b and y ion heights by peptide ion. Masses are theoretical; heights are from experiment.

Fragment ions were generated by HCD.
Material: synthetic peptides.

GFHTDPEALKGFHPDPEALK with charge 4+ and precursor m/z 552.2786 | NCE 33
(147.113 : 300) y1
(205.097 : 26) b2
(260.197 : 96) y2
(279.168 : 41) y5(2+)
(279.619 : 12) b5(2+)
(328.145 : 52) b6(2+)
(331.234 : 159) y3
(342.156 : 350) b3
(385.208 : 377) y7(2+)
(392.667 : 35) b7(2+)
(413.556 : 9) y11(3+)
(428.185 : 40) b8(2+)
(443.204 : 70) b4
(451.250 : 11) y12(3+)
(453.738 : 39) y8(2+)
(460.277 : 31) y4
(474.930 : 36) y13(3+)
(548.775 : 13) b10(2+)
(550.295 : 292) y15(3+)
(555.783 : 116) y10(2+)
(557.329 : 999) y5
(558.231 : 518) b5
(577.285 : 12) b11(2+)
(588.637 : 25) y16(3+)
(619.830 : 183) y11(2+)
(622.320 : 10) y17(3+)
(625.960 : 59) b17(3+)
(649.639 : 23) b18(3+)
(650.820 : 10) b12(2+)
(655.283 : 44) b6
(668.006 : 30) y18(3+)
(672.356 : 144) y6
(676.372 : 77) y12(2+)
(711.891 : 143) y13(2+)
(719.349 : 123) b13(2+)
(767.875 : 11) b14(2+)
(769.409 : 326) y7
(776.412 : 49) y14(2+)
(784.326 : 136) b7
(824.938 : 91) y15(2+)
(855.363 : 123) b8
(906.468 : 44) y8
(938.437 : 30) b17(2+)
(968.447 : 52) b9
(973.955 : 37) b18(2+)
(1053.536 : 9) y9
(1096.542 : 54) b10
(1110.558 : 52) y10
(1300.632 : 9) b12

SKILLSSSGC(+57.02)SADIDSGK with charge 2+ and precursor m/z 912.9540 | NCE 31
(147.113 : 384) y1
(204.134 : 300) y2
(216.134 : 512) b2
(291.166 : 529) y3
(329.218 : 486) b3
(406.193 : 385) y4
(442.302 : 551) b4
(519.277 : 263) y5
(555.386 : 396) b5
(634.304 : 660) y6
(869.438 : 248) y17(2+)
(1009.425 : 244) y10
(1096.458 : 317) y11
(1183.490 : 488) y12
(1270.522 : 999) y13
(1383.606 : 536) y14

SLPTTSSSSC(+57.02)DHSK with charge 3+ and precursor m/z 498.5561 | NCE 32
(147.113 : 104) y1
(201.123 : 404) b2
(234.145 : 176) y2
(323.634 : 67) y5(2+)
(367.150 : 115) y6(2+)
(371.204 : 243) y3
(410.666 : 55) y7(2+)
(454.182 : 116) y8(2+)
(486.231 : 139) y4
(497.698 : 165) y9(2+)
(548.222 : 283) y10(2+)
(598.746 : 336) y11(2+)
(646.261 : 204) y5
(647.272 : 999) y12(2+)
(733.293 : 245) y6
(820.325 : 281) y7
(907.357 : 302) y8
(994.389 : 386) y9
(1095.437 : 421) y10
(1196.485 : 164) y11

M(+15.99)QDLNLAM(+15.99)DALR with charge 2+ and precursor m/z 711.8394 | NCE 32
(175.119 : 277) y1
(276.101 : 704) b2
(288.203 : 105) y2
(359.240 : 413) y3
(391.128 : 999) b3
(403.215 : 13) y7(2+)
(474.267 : 229) y4
(504.212 : 216) b4
(618.255 : 139) b5
(621.302 : 425) y5
(638.322 : 43) y11(2+)
(692.340 : 992) y6
(731.339 : 110) b6
(802.376 : 22) b7
(805.424 : 540) y7
(919.467 : 865) y8
(1032.551 : 415) y9
(1135.476 : 14) b10
(1147.578 : 690) y10
(1275.636 : 79) y11

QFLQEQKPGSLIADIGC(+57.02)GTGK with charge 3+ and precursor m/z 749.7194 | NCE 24
(147.113 : 34) y1
(204.134 : 67) y2
(276.134 : 325) b2
(305.182 : 27) y3
(346.673 : 18) y7(2+)
(362.203 : 53) y4
(389.218 : 268) b3
(439.705 : 72) y9(2+)
(496.247 : 110) y10(2+)
(517.277 : 61) b4
(522.234 : 62) y5
(552.790 : 21) y11(2+)
(572.293 : 17) b10(2+)
(579.255 : 535) y6
(628.835 : 86) b11(2+)
(646.320 : 92) b5
(673.343 : 244) y14(2+)
(685.377 : 100) b12(2+)
(692.340 : 294) y7
(720.896 : 66) b13(2+)
(737.390 : 241) y15(2+)
(774.378 : 77) b6
(778.409 : 64) b14(2+)
(801.419 : 168) y16(2+)
(807.367 : 575) y8
(834.951 : 29) b15(2+)
(863.462 : 10) b16(2+)
(865.941 : 410) y17(2+)
(878.404 : 999) y9
(902.473 : 50) b7
(929.970 : 412) y18(2+)
(943.477 : 107) b17(2+)
(986.512 : 616) y19(2+)
(991.488 : 316) y10
(1022.512 : 13) b19(2+)
(1051.023 : 10) b20(2+)
(1060.046 : 69) y20(2+)
(1104.572 : 42) y11
(1143.579 : 12) b10
(1191.604 : 15) y12
(1248.625 : 20) y13
(1256.663 : 19) b11
(1345.678 : 125) y14
(1369.747 : 9) b12

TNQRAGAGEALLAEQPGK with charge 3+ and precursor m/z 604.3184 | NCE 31
(147.113 : 120) y1
(204.134 : 93) y2
(216.098 : 310) b2
(301.187 : 999) y3
(371.708 : 71) y7(2+)
(378.691 : 36) b8(2+)
(429.246 : 77) y4
(443.212 : 289) b9(2+)
(478.731 : 534) b10(2+)
(500.258 : 55) b4
(535.273 : 115) b11(2+)
(558.288 : 276) y5
(571.295 : 137) b5
(591.815 : 32) b12(2+)
(592.320 : 29) y12(2+)
(628.316 : 48) b6
(629.325 : 955) y6
(699.353 : 97) b7
(742.409 : 880) y7
(756.375 : 104) b8
(798.429 : 199) y16(2+)
(855.493 : 169) y8
(885.417 : 303) b9
(926.531 : 76) y9
(956.454 : 625) b10
(1069.538 : 359) b11
(1182.623 : 21) b12

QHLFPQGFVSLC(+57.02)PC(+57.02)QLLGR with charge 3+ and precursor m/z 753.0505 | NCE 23
(175.119 : 25) y1
(232.140 : 133) y2
(345.224 : 48) y3
(379.209 : 20) b3
(404.709 : 43) b7(2+)
(422.229 : 265) y7(2+)
(458.309 : 34) y4
(478.243 : 174) b8(2+)
(502.244 : 253) y8(2+)
(526.277 : 89) b4
(527.777 : 204) b9(2+)
(558.786 : 48) y9(2+)
(571.293 : 135) b10(2+)
(586.367 : 8) y5
(602.302 : 81) y10(2+)
(627.835 : 72) b11(2+)
(651.836 : 54) y11(2+)
(707.850 : 281) b12(2+)
(725.371 : 35) y12(2+)
(746.398 : 49) y6
(751.389 : 36) b6
(753.881 : 343) y13(2+)
(808.410 : 65) b7
(836.392 : 10) b14(2+)
(843.451 : 999) y7
(866.437 : 58) y15(2+)
(900.421 : 10) b15(2+)
(939.971 : 8) y16(2+)
(955.478 : 136) b8
(956.964 : 47) b16(2+)
(1003.481 : 488) y8
(1013.505 : 48) b17(2+)
(1054.547 : 138) b9
(1116.565 : 70) y9
(1141.579 : 55) b10
(1203.597 : 192) y10
(1254.663 : 72) b11
(1302.666 : 33) y11
(1414.694 : 39) b12

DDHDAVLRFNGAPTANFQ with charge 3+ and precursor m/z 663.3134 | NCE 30
(147.076 : 999) y1
(294.145 : 459) y2
(368.120 : 114) b3
(408.188 : 21) y3
(461.723 : 18) b8(2+)
(483.147 : 150) b4
(535.257 : 7) b9(2+)
(554.184 : 119) b5
(592.278 : 41) b10(2+)
(611.802 : 15) y11(2+)
(620.789 : 198) b11(2+)
(653.253 : 114) b6
(656.307 : 680) b12(2+)
(677.325 : 37) y6
(704.834 : 64) b13(2+)
(755.358 : 242) b14(2+)
(766.337 : 34) b7
(790.876 : 189) b15(2+)
(847.898 : 341) b16(2+)
(921.432 : 52) b17(2+)
(922.438 : 68) b8
(1069.506 : 17) b9
(1183.549 : 30) b10
(1240.571 : 19) b11
(1311.608 : 242) b12
(1694.788 : 9) b16

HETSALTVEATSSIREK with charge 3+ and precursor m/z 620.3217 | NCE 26
(147.113 : 301) y1
(267.109 : 494) b2
(370.682 : 134) b7(2+)
(410.730 : 147) y7(2+)
(420.217 : 350) b8(2+)
(446.248 : 365) y8(2+)
(484.738 : 350) b9(2+)
(510.770 : 306) y9(2+)
(520.256 : 90) b10(2+)
(560.304 : 100) y10(2+)
(570.780 : 158) b11(2+)
(632.373 : 184) y5
(639.310 : 280) b6
(719.405 : 492) y6
(740.357 : 355) b7
(746.404 : 134) y14(2+)
(796.928 : 999) y15(2+)
(820.452 : 667) y7
(839.426 : 102) b8
(861.449 : 836) y16(2+)
(891.489 : 516) y8
(968.468 : 149) b9
(1020.532 : 481) y9
(1039.505 : 120) b10

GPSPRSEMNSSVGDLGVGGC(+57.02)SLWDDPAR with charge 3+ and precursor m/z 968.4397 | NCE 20
(175.119 : 59) y1
(343.209 : 344) y3
(458.236 : 183) y4
(560.248 : 37) y9(2+)
(565.748 : 28) b11(2+)
(573.263 : 196) y5
(588.759 : 19) y10(2+)
(615.283 : 95) b12(2+)
(617.269 : 73) y11(2+)
(643.793 : 42) b13(2+)
(666.804 : 129) y12(2+)
(695.314 : 202) y13(2+)
(701.307 : 333) b14(2+)
(711.342 : 34) b7
(751.856 : 117) y14(2+)
(757.849 : 288) b15(2+)
(759.342 : 380) y6
(786.360 : 289) b16(2+)
(809.370 : 67) y15(2+)
(835.894 : 501) b17(2+)
(837.881 : 126) y16(2+)
(842.383 : 62) b8
(864.404 : 166) b18(2+)
(872.426 : 98) y7
(887.415 : 53) y17(2+)
(892.915 : 65) b19(2+)
(956.425 : 109) b9
(959.458 : 291) y8
(972.931 : 96) b20(2+)
(974.447 : 34) y19(2+)
(1016.447 : 38) b21(2+)
(1043.458 : 57) b10
(1072.989 : 90) b22(2+)
(1119.489 : 113) y9
(1130.490 : 47) b11
(1166.028 : 55) b23(2+)
(1176.510 : 301) y10
(1223.542 : 61) b24(2+)
(1229.558 : 111) b12
(1233.532 : 999) y11
(1281.055 : 120) b25(2+)
(1332.600 : 159) y12
(1365.100 : 30) b27(2+)
(1389.622 : 356) y13
(1401.606 : 84) b14
(1502.706 : 70) y14
(1514.690 : 89) b15
(1571.712 : 57) b16
(1670.780 : 45) b17
(1674.754 : 84) y16